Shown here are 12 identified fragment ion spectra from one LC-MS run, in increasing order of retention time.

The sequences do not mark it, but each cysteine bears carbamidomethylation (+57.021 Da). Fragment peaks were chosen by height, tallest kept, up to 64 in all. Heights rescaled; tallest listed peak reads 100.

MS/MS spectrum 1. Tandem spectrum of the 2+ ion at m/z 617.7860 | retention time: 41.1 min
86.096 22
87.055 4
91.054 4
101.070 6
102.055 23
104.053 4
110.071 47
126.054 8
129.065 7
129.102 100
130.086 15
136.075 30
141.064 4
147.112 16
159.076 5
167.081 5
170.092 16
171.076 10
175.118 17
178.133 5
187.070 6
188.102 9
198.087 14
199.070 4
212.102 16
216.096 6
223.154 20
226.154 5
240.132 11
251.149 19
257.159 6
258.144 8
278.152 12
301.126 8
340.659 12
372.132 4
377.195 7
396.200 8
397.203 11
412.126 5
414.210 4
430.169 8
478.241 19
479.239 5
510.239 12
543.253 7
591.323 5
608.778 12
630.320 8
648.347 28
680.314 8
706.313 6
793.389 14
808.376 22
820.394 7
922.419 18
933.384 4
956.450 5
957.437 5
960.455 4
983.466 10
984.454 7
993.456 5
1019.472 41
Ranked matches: {"QSPNCGLTAMR": "99%"}
Mods: only the fixed ones
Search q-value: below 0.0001
Protein's organism: Mytilus edulis
Precursor neutral mass: 1233.557 Da
Marked peaks: imm L/I = 86.096, imm N = 87.055, a(1) = 101.070, imm M = 104.053, y(1) = 175.118, a(2) = 188.102, b(2)-H2O = 198.087, b(2)-NH3 = 199.070, b(2) = 216.096, int PNC = 372.132, y(3) = 377.195, y(4) = 478.241, y(9)++ = 510.239, y(5) = 591.323, parent-H2O++ = 608.778, y(6) = 648.347, y(7) = 808.376, y(8) = 922.419, y(9) = 1019.472
Likely interfering peptide: HLYHELYMK, 2+, precursor 617.31. Ions: y(1) = 147.112, b(2) = 251.149, y(2) = 278.152, b(3) = 414.210, b(5) = 680.314, y(6) = 820.394, y(7) = 983.466

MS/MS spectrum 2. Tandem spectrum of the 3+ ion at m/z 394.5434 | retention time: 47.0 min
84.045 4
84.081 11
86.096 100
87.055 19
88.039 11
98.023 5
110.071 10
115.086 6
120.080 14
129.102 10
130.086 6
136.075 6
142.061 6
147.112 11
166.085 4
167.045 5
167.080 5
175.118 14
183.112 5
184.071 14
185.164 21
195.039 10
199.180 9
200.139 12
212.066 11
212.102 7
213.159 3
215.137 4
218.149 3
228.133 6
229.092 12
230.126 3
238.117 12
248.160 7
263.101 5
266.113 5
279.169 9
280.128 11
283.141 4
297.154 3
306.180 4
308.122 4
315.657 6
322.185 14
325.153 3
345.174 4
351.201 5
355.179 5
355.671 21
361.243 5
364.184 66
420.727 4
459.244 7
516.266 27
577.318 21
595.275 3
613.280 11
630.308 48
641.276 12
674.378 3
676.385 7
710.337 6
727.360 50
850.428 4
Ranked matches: {"NNIIPNGHFR": "99%"}
Mods: none
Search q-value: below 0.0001
Protein's organism: Mytilus edulis
Precursor neutral mass: 1180.608 Da
Marked peaks: imm L/I = 86.096, a(1) = 87.055, imm H = 110.071, imm F = 120.080, y(1) = 175.118, int NI-CO = 200.139, b(2)-NH3 = 212.066, int PN = 212.102, int NI = 228.133, b(2) = 229.092, y(3)++ = 230.126, y(5)++ = 315.657, y(2) = 322.185, b(3)-NH3 = 325.153, y(6)-NH3++ = 355.671, y(6)++ = 364.184, y(7)++ = 420.727, y(3) = 459.244, y(4) = 516.266, y(5)-NH3 = 613.280, y(5) = 630.308, y(6)-NH3 = 710.337, y(6) = 727.360

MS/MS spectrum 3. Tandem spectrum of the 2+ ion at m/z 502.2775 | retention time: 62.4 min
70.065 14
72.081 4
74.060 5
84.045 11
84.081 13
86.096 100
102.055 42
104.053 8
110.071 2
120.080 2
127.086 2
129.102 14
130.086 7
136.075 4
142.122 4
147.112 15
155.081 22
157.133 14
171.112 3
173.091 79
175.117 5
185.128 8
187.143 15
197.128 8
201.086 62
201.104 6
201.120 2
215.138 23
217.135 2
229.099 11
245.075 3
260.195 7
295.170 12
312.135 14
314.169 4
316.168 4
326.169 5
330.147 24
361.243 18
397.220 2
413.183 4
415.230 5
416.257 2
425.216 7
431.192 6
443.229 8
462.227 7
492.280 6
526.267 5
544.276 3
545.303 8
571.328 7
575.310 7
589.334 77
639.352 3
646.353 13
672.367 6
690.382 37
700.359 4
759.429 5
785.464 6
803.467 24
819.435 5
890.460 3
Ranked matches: {"AEITPMTLK": "99%"}
Mods: none
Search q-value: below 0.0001
Precursor neutral mass: 1002.540 Da
Marked peaks: imm P = 70.065, imm T = 74.060, imm E-H2O = 84.045, imm K-NH3 = 84.081, imm L/I = 86.096, imm E = 102.055, imm M = 104.053, y(1)-H2O = 129.102, y(1)-NH3 = 130.086, y(1) = 147.112, a(2) = 173.091, int IT-CO = 187.143, int IT-H2O = 197.128, b(2) = 201.086, int PM-CO = 201.104, int IT = 215.138, int PM = 229.099, y(2) = 260.195, y(5)++ = 295.170, int TPM-H2O = 312.135, b(3) = 314.169, int TPM = 330.147, y(3) = 361.243, int TPMT = 431.192, int ITPM = 443.229, y(4) = 492.280, y(5)-H2O = 571.328, y(5) = 589.334, y(6)-H2O = 672.367, y(6) = 690.382, y(7) = 803.467

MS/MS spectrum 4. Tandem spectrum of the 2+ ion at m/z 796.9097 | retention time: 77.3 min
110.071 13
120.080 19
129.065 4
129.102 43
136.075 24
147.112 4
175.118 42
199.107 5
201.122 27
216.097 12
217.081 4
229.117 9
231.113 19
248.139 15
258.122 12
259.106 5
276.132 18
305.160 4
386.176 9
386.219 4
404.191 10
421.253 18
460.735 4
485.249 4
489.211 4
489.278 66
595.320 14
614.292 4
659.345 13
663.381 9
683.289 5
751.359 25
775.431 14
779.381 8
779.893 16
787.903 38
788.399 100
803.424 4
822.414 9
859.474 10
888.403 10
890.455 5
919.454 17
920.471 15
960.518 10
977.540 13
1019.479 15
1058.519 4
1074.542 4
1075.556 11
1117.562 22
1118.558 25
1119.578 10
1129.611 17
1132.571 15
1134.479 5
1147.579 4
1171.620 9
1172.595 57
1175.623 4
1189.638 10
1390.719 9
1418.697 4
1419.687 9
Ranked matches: {"QFQPDTGRIEVFR": "99%"}
Mods: none
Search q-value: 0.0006
Protein's organism: Mytilus edulis
Precursor neutral mass: 1591.805 Da
Marked peaks: imm F = 120.080, y(1) = 175.118, int DT = 217.081, a(2) = 248.139, b(2)-H2O = 258.122, b(2)-NH3 = 259.106, b(2) = 276.132, y(2)-NH3 = 305.160, b(3)-H2O = 386.176, b(3) = 404.191, y(3) = 421.253, y(8)++ = 489.278, y(10)++ = 595.320, y(11)++ = 659.345, y(5) = 663.381, parent-H2O++ = 787.903, parent-NH3++ = 788.399, y(7)-NH3 = 859.474, y(8)-NH3 = 960.518, y(8) = 977.540, y(9)-NH3 = 1075.556, y(10)-H2O = 1171.620, y(10)-NH3 = 1172.595, y(10) = 1189.638, b(12) = 1418.697
Likely interfering peptide: DITEDMHHEFYR, 2+, precursor 796.84. Ions: b(2) = 229.117, y(3) = 485.249, y(4) = 614.292, y(6) = 888.403, y(8) = 1134.479

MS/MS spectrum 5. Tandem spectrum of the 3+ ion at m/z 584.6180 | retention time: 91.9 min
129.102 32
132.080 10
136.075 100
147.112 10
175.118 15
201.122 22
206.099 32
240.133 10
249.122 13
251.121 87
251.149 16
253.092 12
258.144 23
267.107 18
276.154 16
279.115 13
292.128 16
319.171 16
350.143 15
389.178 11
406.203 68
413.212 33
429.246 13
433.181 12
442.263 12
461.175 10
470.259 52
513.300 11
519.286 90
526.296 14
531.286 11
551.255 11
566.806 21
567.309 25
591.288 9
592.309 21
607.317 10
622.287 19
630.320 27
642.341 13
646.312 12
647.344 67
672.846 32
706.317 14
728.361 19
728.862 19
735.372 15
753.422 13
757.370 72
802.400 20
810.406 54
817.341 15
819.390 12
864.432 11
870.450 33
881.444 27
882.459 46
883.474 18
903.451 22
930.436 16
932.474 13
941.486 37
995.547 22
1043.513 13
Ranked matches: {"MFEPDHLENILHEK": "99%"}
Mods: none
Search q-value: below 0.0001
Protein's organism: Mytilus edulis
Precursor neutral mass: 1750.832 Da
Marked peaks: y(1)-H2O = 129.102, y(1) = 147.112, a(2) = 251.121, y(2)-H2O = 258.144, y(2) = 276.154, b(2) = 279.115, int PDH = 350.143, y(3) = 413.212, int LENI = 470.259, y(4) = 526.296, y(9)++ = 566.806, y(9)++ isotope = 567.309, y(11)++ = 672.846, int PDHLEN = 706.317, y(12)-H2O++ = 728.361, y(12)-H2O++ isotope = 728.862, y(6) = 753.422, y(7) = 882.459, y(8) = 995.547

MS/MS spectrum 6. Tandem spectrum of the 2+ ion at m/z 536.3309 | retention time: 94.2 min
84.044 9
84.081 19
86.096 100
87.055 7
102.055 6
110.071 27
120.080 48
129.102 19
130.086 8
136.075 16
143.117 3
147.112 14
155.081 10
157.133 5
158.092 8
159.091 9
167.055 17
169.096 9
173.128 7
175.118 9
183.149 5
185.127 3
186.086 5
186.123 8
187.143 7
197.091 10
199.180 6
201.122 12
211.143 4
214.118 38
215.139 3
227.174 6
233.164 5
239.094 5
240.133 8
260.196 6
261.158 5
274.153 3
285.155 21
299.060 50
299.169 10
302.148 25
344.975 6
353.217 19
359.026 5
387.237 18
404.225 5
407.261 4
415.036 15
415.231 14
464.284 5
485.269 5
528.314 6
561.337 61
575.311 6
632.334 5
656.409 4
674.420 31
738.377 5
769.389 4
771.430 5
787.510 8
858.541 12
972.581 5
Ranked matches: {"VNAILPGFIK": "99%"}
Mods: none
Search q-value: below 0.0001
Protein's organism: Mytilus edulis
Precursor neutral mass: 1070.647 Da
Marked peaks: imm K-NH3 = 84.081, imm L/I = 86.096, imm N = 87.055, imm F = 120.080, y(1)-H2O = 129.102, y(1)-NH3 = 130.086, y(1) = 147.112, int PG = 155.081, int AI-CO = 157.133, int NA-CO = 158.092, int LP-CO = 183.149, int AI = 185.127, int NA = 186.086, a(2) = 186.123, b(2)-NH3 = 197.091, int IL-CO = 199.180, int LP = 211.143, b(2) = 214.118, int IL = 227.174, int FI-CO = 233.164, y(2) = 260.196, int FI = 261.158, b(3) = 285.155, int NAI = 299.169, int PGF = 302.148, y(3) = 407.261, int LPGF = 415.231, y(4) = 464.284, y(5) = 561.337, y(6) = 674.420, y(7) = 787.510, y(8) = 858.541, y(9) = 972.581

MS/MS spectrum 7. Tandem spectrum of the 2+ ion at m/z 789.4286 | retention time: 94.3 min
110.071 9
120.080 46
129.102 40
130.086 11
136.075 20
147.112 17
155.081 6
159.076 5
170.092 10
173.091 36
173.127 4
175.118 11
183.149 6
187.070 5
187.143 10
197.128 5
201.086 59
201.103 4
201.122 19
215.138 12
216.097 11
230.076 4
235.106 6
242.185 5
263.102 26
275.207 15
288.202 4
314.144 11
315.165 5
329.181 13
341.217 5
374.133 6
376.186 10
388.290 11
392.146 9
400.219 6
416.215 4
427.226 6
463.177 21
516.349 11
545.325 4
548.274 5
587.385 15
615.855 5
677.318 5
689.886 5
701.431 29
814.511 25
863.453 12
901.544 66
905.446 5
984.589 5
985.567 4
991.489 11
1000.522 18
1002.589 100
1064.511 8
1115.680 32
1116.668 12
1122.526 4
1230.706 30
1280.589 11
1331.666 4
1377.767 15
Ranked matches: {"AEFDLTSLNAQLKK": "99%"}
Mods: none
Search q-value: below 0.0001
Protein's organism: Mytilus edulis
Precursor neutral mass: 1576.843 Da
Marked peaks: imm F = 120.080, y(1)-H2O = 129.102, y(1)-NH3 = 130.086, y(1) = 147.112, a(2) = 173.091, int SL-CO = 173.127, int LT-CO = 187.143, int LT-H2O = 197.128, b(2) = 201.086, int SL = 201.122, int LT = 215.138, int FD-CO = 235.106, int LK = 242.185, int FD = 263.102, y(2) = 275.207, int NAQ = 314.144, int SLN = 315.165, int EFD-H2O = 374.133, int FDL = 376.186, y(3) = 388.290, int EFD = 392.146, int TSLN = 416.215, int LNAQ = 427.226, b(4) = 463.177, y(4) = 516.349, y(5) = 587.385, y(11)++ = 615.855, b(6) = 677.318, y(6) = 701.431, y(7) = 814.511, y(8) = 901.544, y(9)-H2O = 984.589, y(9)-NH3 = 985.567, y(9) = 1002.589, y(10) = 1115.680, y(11) = 1230.706, y(12) = 1377.767

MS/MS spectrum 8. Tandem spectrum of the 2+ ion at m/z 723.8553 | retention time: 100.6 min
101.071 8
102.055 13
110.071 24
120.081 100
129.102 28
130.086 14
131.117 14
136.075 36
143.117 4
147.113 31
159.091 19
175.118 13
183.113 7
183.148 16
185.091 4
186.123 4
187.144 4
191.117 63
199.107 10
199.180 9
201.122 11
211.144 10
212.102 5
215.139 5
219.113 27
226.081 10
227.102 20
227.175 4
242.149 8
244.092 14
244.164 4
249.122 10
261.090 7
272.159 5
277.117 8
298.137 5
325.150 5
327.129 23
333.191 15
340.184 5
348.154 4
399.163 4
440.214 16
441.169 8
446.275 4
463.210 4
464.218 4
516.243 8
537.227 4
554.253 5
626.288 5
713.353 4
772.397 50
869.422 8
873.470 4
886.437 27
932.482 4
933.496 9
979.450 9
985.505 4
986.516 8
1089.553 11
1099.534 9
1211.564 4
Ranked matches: {"AFENVNPNDLWK": "99%"}
Mods: none
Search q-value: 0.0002
Precursor neutral mass: 1445.696 Da
Marked peaks: imm E = 102.055, imm F = 120.081, y(1)-H2O = 129.102, y(1)-NH3 = 130.086, y(1) = 147.113, imm W = 159.091, a(2) = 191.117, int NP = 212.102, b(2) = 219.113, int EN-H2O = 226.081, int EN = 244.092, int FE-CO = 249.122, int FE = 277.117, int PND = 327.129, y(2) = 333.191, b(3) = 348.154, int PNDL = 440.214, int NPND = 441.169, y(3) = 446.275, int PNDLW = 626.288, y(6) = 772.397, y(7)-NH3 = 869.422, y(7) = 886.437, y(8) = 985.505, y(10)-NH3 = 1211.564

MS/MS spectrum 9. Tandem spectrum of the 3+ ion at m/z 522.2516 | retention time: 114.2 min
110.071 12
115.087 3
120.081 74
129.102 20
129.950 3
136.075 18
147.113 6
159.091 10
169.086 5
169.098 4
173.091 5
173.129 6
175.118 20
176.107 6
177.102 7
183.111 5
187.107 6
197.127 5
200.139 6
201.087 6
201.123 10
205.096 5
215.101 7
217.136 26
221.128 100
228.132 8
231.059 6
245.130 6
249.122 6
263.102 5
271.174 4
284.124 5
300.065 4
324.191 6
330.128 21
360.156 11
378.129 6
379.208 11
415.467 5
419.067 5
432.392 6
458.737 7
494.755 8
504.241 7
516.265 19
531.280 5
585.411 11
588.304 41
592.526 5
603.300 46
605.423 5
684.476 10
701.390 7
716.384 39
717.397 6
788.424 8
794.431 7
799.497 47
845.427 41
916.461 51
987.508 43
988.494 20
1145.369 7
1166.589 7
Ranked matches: {"TFDDVAAELSHGFR": "99%"}
Mods: none
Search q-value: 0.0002
Protein's organism: Mytilus edulis
Precursor neutral mass: 1563.733 Da
Marked peaks: imm H = 110.071, imm F = 120.081, int AE-CO = 173.091, int LS-CO = 173.129, y(1) = 175.118, int GF-CO = 177.102, int LS-H2O = 183.111, int DV-CO = 187.107, int AE = 201.087, int LS = 201.123, int GF = 205.096, int DV = 215.101, a(2) = 221.128, int DD = 231.059, b(2) = 249.122, int FD = 263.102, int DDV = 330.128, int FDD = 378.129, y(3) = 379.208, y(8)++ = 458.737, y(4) = 516.265, y(5) = 603.300, y(6) = 716.384, y(7) = 845.427, y(8) = 916.461, y(9) = 987.508

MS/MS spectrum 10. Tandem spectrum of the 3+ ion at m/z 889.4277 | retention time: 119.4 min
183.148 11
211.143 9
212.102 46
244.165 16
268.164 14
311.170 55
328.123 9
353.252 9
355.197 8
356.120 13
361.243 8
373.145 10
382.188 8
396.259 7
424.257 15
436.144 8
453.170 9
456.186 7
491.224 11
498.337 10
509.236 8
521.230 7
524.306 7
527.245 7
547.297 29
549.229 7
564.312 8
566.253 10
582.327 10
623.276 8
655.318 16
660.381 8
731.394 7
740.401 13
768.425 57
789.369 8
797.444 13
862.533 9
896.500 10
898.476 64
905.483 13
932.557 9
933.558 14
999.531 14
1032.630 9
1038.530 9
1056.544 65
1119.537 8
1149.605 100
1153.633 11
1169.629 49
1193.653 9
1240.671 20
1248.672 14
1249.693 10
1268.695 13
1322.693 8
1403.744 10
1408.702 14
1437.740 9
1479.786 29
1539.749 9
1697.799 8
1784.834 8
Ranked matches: {"GSNNPLGIESGTMCVPFHPFYTIK": "90%"}
Mods: only the fixed ones
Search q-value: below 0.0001
Precursor neutral mass: 2665.261 Da
Marked peaks: int PLG = 268.164, b(4)-NH3 = 356.120, y(3) = 361.243, b(4) = 373.145, int PFH = 382.188, b(5)-NH3 = 453.170, int PFYT = 509.236, y(4) = 524.306, b(6)-NH3 = 566.253, b(7)-NH3 = 623.276, y(6) = 768.425, int PFHPFY = 789.369, y(7) = 905.483, y(9) = 1149.605, y(10) = 1248.672, y(11) = 1408.702, y(12) = 1539.749, y(14) = 1697.799, y(15) = 1784.834
Likely interfering peptide: DIFYSGSIVHIPQFR, 2+, precursor 889.97. Ions: y(4) = 547.297, y(5) = 660.381, y(6) = 797.444, y(7) = 896.500, b(10) = 1119.537, y(11) = 1240.671, y(12) = 1403.744

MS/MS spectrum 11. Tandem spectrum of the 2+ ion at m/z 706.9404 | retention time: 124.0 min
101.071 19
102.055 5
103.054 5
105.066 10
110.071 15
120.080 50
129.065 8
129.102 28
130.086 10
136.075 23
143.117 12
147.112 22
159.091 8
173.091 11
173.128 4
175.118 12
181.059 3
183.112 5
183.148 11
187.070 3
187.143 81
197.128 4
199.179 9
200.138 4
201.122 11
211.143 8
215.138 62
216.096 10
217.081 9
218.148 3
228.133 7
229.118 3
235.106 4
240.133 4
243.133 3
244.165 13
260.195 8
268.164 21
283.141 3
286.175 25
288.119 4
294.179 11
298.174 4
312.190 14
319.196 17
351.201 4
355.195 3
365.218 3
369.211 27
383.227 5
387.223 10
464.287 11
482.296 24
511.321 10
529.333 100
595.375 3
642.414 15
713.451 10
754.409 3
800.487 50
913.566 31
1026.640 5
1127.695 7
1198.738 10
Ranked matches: {"TLATLISAIPLTAK": "99%"}
Mods: none
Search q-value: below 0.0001
Precursor neutral mass: 1411.866 Da
Marked peaks: y(1)-H2O = 129.102, y(1)-NH3 = 130.086, y(1) = 147.112, int AT = 173.091, int IP-CO = 183.148, a(2) = 187.143, b(2)-H2O = 197.128, y(2)-H2O = 200.138, y(2)-NH3 = 201.122, int IP = 211.143, b(2) = 215.138, y(2) = 218.148, b(3)-H2O = 268.164, b(3) = 286.175, int PLT-H2O = 294.179, int PLT = 312.190, y(3) = 319.196, b(4)-H2O = 369.211, int PLTA = 383.227, b(4) = 387.223, b(5)-H2O = 482.296, y(5)-H2O = 511.321, y(5) = 529.333, b(6)-H2O = 595.375, y(6) = 642.414, y(7) = 713.451, y(8) = 800.487, y(9) = 913.566, y(10) = 1026.640, y(11) = 1127.695, y(12) = 1198.738

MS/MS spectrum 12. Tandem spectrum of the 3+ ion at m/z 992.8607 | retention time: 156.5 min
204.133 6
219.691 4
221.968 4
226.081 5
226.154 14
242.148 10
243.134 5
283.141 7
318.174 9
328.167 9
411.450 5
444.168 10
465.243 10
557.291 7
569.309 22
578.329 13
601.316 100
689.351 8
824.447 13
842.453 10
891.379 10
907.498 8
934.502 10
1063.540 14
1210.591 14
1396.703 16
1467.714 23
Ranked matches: {"VATGIDATLPVMLQVAWFEDLQLFNGK": "90%"}
Mods: none
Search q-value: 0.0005
Precursor neutral mass: 2975.560 Da
Marked peaks: y(2) = 204.133, int LQ = 242.148, y(3) = 318.174, int PVM = 328.167, y(4) = 465.243, b(6) = 557.291, int PVMLQ = 569.309, y(5) = 578.329, y(6)-NH3 = 689.351, b(9)-H2O = 824.447, b(9) = 842.453, y(8) = 934.502, y(9) = 1063.540, y(10) = 1210.591, y(11) = 1396.703, y(12) = 1467.714

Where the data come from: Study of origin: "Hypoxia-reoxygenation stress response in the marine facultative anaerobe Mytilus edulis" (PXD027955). Sample from Mytilus edulis. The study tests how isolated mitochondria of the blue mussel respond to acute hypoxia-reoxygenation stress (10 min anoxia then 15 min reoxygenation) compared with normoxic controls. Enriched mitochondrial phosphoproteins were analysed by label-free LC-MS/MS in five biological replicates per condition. Proteolytic enzyme: trypsin. Measured on Q Exactive.